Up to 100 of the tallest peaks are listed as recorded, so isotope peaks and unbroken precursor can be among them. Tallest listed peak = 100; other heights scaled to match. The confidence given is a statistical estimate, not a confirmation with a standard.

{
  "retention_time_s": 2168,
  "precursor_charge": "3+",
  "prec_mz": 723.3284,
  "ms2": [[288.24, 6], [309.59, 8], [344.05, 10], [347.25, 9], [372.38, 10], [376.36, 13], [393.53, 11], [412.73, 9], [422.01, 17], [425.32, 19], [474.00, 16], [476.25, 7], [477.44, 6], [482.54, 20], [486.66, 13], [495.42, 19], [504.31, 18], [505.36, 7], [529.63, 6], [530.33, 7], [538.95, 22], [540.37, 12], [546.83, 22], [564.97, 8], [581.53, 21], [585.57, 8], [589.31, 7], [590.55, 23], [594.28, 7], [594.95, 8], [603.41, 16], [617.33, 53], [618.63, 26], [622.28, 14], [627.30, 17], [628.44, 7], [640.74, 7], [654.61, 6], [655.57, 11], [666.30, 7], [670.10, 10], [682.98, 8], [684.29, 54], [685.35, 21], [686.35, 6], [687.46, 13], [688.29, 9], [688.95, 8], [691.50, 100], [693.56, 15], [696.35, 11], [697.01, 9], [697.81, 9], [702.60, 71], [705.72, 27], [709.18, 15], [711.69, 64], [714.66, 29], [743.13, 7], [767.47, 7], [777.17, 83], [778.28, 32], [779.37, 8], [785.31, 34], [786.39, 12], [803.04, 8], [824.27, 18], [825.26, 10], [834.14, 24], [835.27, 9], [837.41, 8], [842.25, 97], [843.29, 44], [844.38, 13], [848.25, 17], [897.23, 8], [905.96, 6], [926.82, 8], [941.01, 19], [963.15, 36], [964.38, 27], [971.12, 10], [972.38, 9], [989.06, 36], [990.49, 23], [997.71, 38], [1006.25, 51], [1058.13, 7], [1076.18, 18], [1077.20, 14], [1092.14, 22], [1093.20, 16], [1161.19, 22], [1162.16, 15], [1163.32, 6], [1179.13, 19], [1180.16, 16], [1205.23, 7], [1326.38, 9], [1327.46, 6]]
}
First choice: [+229.1629]-C[+57.0215]NLC[+57.0215]GEESFGTGSDHLR
Probability correct: 99%
Elemental formula: C85[13C]4H139N26[15N]O32S2 | Calculated monoisotopic mass: 2166.9625 Da | Error: +0.4 ppm | Cleavages seen: 12 of 16 | Protein: Phosphoglucomutase-like protein 5 (PGM5, Q15124) | Organism: Homo sapiens | Measured neutral mass: 2166.963 Da | Residues the ladder does not order: C1-L3, S13-H15
Ions assigned:
- 422.01: y8^2
- 495.42: y9^2
- 529.63: y10-H2O^2
- 538.95: y10^2
- 589.31: a3
- 594.28: y11-H2O^2
- 603.41: y11^2
- 617.33: b3
- 627.30: y5
- 628.44: y5+i
- 654.61: b9-H2O^2
- 666.30: y6-H2O
- 684.29: y6
- 685.35: y6+i
- 696.35: y13^2
- 777.17: b4
- 778.28: b4+i
- 785.31: y7
- 786.39: y7+i
- 834.14: b5
- 835.27: b5+i
- 842.25: y8
- 843.29: y8+i
- 941.01: b15^2
- 963.15: b6
- 997.71: b16^2
- 1076.18: y10
- 1077.20: y10+i
- 1092.14: b7
- 1093.20: b7+i
- 1205.23: y11
- 1326.38: b9
- 1327.46: b9+i

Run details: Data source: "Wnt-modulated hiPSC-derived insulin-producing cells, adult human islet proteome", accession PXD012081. Species: Homo sapiens. The sample: run type: fraction series; material: hiPSC-derived pancreatic endocrine cells and adult pancreatic islets (mixed in TMT pool); extract: basic pH reversed-phase peptide fraction. enzyme=trypsin. The fragmentation method was CID, and the measurements were made on Orbitrap Fusion. Fragment masses are of low resolution, good to about 0.5 m/z.